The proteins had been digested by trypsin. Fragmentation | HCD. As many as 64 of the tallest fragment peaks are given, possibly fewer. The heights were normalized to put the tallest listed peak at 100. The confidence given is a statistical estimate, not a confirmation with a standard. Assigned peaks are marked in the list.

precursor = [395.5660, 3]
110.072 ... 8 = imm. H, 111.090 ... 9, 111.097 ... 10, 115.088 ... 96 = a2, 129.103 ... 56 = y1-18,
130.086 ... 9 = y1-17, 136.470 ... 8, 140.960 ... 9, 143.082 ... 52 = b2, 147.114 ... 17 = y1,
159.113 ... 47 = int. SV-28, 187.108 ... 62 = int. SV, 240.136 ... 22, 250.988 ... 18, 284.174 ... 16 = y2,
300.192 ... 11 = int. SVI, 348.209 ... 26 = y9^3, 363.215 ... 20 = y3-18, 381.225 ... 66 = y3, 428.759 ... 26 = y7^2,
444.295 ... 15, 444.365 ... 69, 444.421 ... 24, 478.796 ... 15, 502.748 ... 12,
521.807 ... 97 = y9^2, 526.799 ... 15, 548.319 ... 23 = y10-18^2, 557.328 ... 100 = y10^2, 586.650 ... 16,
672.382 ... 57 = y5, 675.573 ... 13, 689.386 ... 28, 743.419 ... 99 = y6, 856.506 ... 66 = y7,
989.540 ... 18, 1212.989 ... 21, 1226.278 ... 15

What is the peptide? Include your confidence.
AASVIAKYPHK
Confidence: confident